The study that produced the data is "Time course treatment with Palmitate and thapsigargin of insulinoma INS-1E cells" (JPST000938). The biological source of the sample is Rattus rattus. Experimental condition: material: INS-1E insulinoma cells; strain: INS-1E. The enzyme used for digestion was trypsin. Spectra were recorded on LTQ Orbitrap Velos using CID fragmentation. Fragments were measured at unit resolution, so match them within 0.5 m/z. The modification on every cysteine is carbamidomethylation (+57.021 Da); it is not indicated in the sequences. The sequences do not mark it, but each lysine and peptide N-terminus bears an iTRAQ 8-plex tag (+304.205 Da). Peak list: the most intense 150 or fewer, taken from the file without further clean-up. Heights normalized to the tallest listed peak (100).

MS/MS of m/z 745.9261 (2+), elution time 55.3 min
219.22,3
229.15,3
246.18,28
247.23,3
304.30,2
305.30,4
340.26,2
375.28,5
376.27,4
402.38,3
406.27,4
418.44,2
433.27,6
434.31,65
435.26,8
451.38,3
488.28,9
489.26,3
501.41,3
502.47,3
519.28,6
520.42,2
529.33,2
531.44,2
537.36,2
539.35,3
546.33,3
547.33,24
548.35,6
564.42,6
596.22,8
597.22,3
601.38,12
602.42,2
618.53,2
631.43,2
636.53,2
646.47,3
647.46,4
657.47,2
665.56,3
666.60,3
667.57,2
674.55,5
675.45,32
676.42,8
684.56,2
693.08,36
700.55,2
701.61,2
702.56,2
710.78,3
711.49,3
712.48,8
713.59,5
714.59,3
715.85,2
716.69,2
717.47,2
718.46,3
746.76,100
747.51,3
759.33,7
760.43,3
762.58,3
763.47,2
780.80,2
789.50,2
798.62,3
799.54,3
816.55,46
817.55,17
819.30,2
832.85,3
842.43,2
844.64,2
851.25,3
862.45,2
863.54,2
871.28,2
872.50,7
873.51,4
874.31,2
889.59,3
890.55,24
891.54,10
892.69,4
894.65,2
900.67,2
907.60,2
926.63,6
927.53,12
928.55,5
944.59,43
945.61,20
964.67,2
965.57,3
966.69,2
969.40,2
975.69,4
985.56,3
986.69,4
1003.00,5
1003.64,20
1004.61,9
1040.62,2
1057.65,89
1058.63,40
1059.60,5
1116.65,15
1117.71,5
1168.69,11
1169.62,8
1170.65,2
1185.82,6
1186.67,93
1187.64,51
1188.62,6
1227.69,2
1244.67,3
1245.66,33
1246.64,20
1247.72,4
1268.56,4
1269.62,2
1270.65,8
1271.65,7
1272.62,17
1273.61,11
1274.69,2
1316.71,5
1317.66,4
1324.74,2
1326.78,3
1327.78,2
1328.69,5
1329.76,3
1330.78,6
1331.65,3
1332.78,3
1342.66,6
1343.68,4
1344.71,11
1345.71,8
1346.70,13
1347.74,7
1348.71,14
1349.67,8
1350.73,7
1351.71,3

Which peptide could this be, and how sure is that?
ELQSQILEAR (confident)

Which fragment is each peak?
229.15 -> y2-NH3, 246.18 -> y2, 375.28 -> y3, 406.27 -> a1, 434.31 -> b1, 435.26 -> b1 isotope, 488.28 -> y4, 489.26 -> y4 isotope, 547.33 -> b2, 548.35 -> b2 isotope, 601.38 -> y5, 602.42 -> y5 isotope, 647.46 -> a3, 657.47 -> b3-H2O, 675.45 -> b3, 676.42 -> b3 isotope, 711.49 -> y6-H2O, 712.48 -> y6-NH3, 713.59 -> y6-NH3 isotope, 762.58 -> b4, 816.55 -> y7, 817.55 -> y7 isotope, 872.50 -> b5-H2O, 890.55 -> b5, 891.54 -> b5 isotope, 927.53 -> y8-NH3, 928.55 -> y8-NH3 isotope, 944.59 -> y8, 945.61 -> y8 isotope, 986.69 -> b6-NH3, 1003.64 -> b6, 1004.61 -> b6 isotope, 1040.62 -> y9-NH3, 1057.65 -> y9, 1058.63 -> y9 isotope, 1116.65 -> b7, 1117.71 -> b7 isotope, 1245.66 -> b8, 1246.64 -> b8 isotope, 1316.71 -> b9, 1317.66 -> b9 isotope